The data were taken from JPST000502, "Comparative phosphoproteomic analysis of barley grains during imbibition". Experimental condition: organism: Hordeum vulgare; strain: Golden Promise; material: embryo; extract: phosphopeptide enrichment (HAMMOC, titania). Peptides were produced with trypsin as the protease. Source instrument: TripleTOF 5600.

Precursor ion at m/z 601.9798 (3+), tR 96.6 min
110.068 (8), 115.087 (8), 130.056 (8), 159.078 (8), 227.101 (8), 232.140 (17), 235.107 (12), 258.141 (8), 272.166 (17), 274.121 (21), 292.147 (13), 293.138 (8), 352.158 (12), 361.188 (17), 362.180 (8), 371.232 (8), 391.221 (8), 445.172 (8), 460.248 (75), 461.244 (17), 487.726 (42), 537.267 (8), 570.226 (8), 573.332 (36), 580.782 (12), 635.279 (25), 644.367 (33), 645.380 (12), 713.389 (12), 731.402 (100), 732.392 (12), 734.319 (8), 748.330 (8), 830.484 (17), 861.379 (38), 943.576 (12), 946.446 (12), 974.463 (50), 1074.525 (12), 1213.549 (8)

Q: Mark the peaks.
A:
ion	m/z
y2 +GR	232.140
y3 +E	361.188
y4 +V	460.248
y5 +L	573.332
y6 +A	644.367
y7 +S	731.402
y8 +V	830.484
b6	635.279
b8 +PE	861.379
b9 +L	974.463
b9++	487.726
b10++ +V	537.267
b11++ +S	580.782
y7-H2O	713.389
internal SA	159.078
internal EP	227.101
internal HVD	352.158
internal LVSA	371.232

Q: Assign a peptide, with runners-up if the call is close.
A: GPHVDEPELVSALVEGR, high

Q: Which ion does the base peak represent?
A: m/z 731.402 represents y7, namely the last 7 residues (SALVEGR), charge 1+.